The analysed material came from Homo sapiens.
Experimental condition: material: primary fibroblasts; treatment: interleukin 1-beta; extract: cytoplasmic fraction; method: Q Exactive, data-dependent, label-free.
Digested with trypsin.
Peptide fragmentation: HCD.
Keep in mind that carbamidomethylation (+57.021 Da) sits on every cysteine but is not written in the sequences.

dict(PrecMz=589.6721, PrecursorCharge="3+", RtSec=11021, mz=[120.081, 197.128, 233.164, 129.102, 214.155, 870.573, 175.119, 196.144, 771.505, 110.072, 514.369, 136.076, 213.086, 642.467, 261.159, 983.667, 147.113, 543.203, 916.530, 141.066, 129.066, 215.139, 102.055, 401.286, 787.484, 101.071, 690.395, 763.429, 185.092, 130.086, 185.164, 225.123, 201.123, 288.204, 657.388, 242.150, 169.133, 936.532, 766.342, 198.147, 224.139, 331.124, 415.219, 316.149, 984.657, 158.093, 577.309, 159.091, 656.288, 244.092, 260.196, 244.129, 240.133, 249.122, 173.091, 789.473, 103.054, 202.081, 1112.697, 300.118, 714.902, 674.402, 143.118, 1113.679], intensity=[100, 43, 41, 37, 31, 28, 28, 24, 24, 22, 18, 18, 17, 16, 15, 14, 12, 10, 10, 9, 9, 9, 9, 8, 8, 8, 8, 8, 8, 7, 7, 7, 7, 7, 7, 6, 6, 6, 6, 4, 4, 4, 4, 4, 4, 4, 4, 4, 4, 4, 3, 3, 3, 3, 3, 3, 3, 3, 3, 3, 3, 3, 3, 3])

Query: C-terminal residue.
Arginine, R.

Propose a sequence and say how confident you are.
QLPDSNEIVEKLLLR
ID confidence: 0.99

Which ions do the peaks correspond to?
101.071 a1, 102.055 immonium E, 158.093 y1-NH3, 175.119 y1, 214.155 a2, 224.139 b2-H2O, 225.123 b2-NH3, 242.150 b2, 288.204 y2, 300.118 int PDS, 331.124 int SNE, 401.286 y3, 514.369 y4, 543.203 int PDSNE, 642.467 y5, 656.288 int PDSNEI, 657.388 y11^2, 714.902 y12^2, 763.429 y13^2, 766.342 b7-H2O, 771.505 y6, 870.573 y7, 983.667 y8, 1112.697 y9

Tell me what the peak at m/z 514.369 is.
m/z 514.369 = y4; the last 4 residues (LLLR), charge 1+.

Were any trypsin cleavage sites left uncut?
1, namely after K11.

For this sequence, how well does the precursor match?
Theoretical m/z 589.6719; mass error +0.4 ppm.

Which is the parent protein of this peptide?
Prostaglandin G/H synthase 2 (PTGS2, P35354), residues 156 to 170.